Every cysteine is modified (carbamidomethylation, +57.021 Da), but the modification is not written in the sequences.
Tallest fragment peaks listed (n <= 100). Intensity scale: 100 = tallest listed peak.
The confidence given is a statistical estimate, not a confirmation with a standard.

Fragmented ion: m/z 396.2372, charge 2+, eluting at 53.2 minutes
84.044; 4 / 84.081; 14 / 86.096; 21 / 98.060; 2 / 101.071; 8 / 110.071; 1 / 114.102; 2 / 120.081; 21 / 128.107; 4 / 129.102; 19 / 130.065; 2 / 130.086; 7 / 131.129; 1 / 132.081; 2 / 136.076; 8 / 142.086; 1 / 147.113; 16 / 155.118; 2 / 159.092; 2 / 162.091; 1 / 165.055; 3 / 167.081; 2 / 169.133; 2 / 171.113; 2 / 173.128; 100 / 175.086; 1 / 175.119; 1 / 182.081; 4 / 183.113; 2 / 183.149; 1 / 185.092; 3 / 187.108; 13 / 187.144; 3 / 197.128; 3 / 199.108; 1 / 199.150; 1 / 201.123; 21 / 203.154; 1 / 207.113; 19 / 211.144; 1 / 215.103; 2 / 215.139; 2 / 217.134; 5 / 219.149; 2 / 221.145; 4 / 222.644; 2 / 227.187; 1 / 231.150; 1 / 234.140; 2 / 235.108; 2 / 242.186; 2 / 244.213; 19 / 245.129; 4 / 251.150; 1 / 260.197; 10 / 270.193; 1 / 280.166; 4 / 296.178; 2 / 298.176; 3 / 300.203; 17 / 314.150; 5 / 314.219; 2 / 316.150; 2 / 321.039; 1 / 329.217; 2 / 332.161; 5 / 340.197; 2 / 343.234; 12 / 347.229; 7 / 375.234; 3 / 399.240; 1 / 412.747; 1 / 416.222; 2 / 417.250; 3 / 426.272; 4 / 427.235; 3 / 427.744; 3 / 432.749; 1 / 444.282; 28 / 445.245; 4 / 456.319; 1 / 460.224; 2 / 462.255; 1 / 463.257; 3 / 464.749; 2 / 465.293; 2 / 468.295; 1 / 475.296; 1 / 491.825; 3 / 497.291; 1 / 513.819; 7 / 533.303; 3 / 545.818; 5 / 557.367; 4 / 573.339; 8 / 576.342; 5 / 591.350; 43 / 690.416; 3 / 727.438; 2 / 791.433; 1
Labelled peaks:
  84.081 imm K-NH3
  86.096 imm L/I
  120.081 imm F
  129.102 y1-H2O
  130.086 y1-NH3
  147.113 y1
  167.081 int. PS-H2O
  173.128 a2
  183.113 b2-H2O
  185.092 int. PS
  201.123 b2
  217.134 int. FP-CO
  222.644 y4++
  242.186 y2-H2O
  245.129 int. FP
  260.197 y2
  280.166 int. PSL-H2O
  296.178 y5++
  298.176 int. PSL
  314.150 int. FPS-H2O
  329.217 y3-H2O
  332.161 int. FPS
  347.229 y3
  417.250 a4
  426.272 y4-H2O
  427.235 b4-H2O
  444.282 y4
  445.245 b4
  573.339 y5-H2O
  591.350 y5
  690.416 y6
First choice: TVFPSLK (99%)
Modifications: none
Theoretical neutral mass: 790.4589 Da
Error: +1.2 ppm
Explained intensity: 62%
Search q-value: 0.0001
Measured neutral mass: 790.460 Da
Order not fixed by the main ion series: none

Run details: The sample derives from Entamoeba histolytica HM-1:IMSS. Conditions of this sample: strain: HM-1:IMSS; material: trophozoites; genotype: empty vector (pEhEx-HA mock); treatment: DSP crosslinking; medium: BIS medium; extract: anti-HA co-immunoprecipitation eluate. Cleaved with trypsin. Which instrument? Orbitrap Fusion Lumos.